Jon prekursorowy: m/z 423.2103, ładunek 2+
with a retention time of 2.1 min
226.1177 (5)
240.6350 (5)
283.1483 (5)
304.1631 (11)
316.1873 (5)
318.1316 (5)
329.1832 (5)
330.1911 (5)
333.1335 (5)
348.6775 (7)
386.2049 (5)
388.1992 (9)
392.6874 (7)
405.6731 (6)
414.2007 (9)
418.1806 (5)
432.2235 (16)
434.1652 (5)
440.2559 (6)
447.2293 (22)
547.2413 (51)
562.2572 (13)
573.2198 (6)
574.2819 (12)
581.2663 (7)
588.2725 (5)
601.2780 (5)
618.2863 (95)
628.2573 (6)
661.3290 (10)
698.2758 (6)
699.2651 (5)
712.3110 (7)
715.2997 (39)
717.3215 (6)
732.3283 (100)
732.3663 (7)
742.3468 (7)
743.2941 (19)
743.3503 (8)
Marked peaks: 732.3283 y6, 618.2863 y5, 715.2997 y6-NH3, 432.2235 y3, 304.1631 y2, 414.2007 b4, 386.2049 a4
Call: INADQER (98%)
Elemental formula: C33H56N12O14; Precursor mass error: +2.5 ppm; Share of listed intensity explained: 49%; Source protein: Alpha-galactosidase (CHGG_10627, Q2GN27); Position in protein: 265-271; Protein's organism: Chaetomium globosum; Neutral mass: 844.406 Da; Order taken from the database: A3-D4, E6-R7

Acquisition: Species sampled: Chaetomium globosum. Secretome reacted with probe 3-Bio or DMSO, acetone precipitated, captured on streptavidin magnetic beads, washed, trypsin digested on beads, EvoTip, timsTOF HT LC-MS/MS. Sample details: material: secretome; medium: Mandels medium with 10 g/L arabinoxylan; extract: streptavidin bead pull-down, tryptic digest. Digestion of the proteins employed trypsin. Analysis was carried out on timsTOF HT.